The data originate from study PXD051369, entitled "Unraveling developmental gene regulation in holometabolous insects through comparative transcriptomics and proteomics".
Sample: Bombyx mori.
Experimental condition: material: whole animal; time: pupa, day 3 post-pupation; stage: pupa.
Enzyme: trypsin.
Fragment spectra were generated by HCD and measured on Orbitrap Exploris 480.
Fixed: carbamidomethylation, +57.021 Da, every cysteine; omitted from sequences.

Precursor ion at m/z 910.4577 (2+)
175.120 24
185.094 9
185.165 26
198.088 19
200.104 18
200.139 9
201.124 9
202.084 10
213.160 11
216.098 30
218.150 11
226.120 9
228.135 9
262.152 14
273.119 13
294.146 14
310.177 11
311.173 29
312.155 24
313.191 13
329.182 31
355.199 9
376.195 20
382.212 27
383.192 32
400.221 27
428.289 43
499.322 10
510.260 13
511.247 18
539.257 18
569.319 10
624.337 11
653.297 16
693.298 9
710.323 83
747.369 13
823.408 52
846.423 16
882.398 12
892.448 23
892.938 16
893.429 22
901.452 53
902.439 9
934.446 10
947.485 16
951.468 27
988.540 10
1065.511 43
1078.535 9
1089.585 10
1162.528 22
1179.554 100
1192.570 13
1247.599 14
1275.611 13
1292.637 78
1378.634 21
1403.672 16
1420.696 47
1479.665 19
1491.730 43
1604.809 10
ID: QSLAQLNNQLGNYNSR - 0.99
Modifications: none; Calculated mass: 1818.8973 Da; Intensity explained: 70%; Bonds covered: 15 of 15; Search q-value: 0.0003; Protein match: Uncharacterized protein (A0A8R2M196); Protein's organism: Bombyx mori; Neutral mass: 1818.901 Da
Annotation:
175.120: y1
198.088: b2-H2O
200.104: int. AQ
200.139: int. LN-CO
201.124: int. SL
202.084: int. NS
216.098: b2
228.135: int. LN
262.152: y2
311.173: b3-H2O
312.155: b3-NH3
329.182: b3
376.195: y3
382.212: b4-H2O
383.192: b4-NH3
400.221: b4
539.257: y4
624.337: b6-NH3
653.297: y5
693.298: y6-NH3
710.323: y6
823.408: y7
846.423: y15^2
901.452: p-H2O^2
934.446: y8-NH3
951.468: y8
1065.511: y9
1162.528: y10-NH3
1179.554: y10
1275.611: y11-NH3
1292.637: y11
1403.672: y12-NH3
1420.696: y12
1491.730: y13
1604.809: y14